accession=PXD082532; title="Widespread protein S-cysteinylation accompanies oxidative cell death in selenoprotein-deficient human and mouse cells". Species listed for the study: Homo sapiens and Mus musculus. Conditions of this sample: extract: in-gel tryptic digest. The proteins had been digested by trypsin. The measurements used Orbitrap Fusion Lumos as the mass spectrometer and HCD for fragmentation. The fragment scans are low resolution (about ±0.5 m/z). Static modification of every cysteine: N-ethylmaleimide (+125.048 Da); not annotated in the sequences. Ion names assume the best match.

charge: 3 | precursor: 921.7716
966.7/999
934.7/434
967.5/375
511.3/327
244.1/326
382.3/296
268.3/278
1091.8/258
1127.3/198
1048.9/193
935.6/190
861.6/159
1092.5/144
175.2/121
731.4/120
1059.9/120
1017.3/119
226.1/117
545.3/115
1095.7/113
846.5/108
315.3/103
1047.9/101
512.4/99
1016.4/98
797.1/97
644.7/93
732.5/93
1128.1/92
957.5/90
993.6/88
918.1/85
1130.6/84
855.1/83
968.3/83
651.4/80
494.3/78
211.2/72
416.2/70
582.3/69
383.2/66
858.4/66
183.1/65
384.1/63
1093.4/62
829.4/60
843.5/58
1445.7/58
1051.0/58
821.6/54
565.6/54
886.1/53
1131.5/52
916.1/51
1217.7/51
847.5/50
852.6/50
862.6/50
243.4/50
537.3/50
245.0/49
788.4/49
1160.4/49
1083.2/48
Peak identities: 175.2 is y1 | 416.2 is y3 | 545.3 is y4 | 731.4 is y6 | 846.5 is y7 | 993.6 is y8 | 1130.6 is y9 | 1217.7 is y10 | 1445.7 is y11 | 797.1 is y12²⁺ | 861.6 is y13²⁺ | 918.1 is y14²⁺ | 966.7 is y15²⁺ | 644.7 is y15³⁺ | 1047.9 is y16²⁺ | 1091.8 is y17²⁺ | 1127.3 is y18²⁺ | 268.3 is b1 | 382.3 is b2 | 511.3 is b3 | 582.3 is b4 | 886.1 is b13²⁺ | 1017.3 is b15²⁺ | 829.4 is y7-NH3 | 852.6 is y13-H2O²⁺ | 957.5 is y15-H2O²⁺ | 494.3 is b3-NH3 | 916.1 is precursor-H2O³⁺ | 383.2 is b2 M+1 | 512.4 is b3 M+1 | 847.5 is y7 M+1 | 1131.5 is y9 M+1
Matches:
1. (+210.20)-GNEASYPLEM(+15.99)CSHFDADEIKR (0.85)
Modifications: myristoylation on the N-terminus and oxidation on M10; Bond coverage: 18 of 20; Protein match: Calcineurin subunit B type 1 (PPP3R1, P63098); Organism: Homo sapiens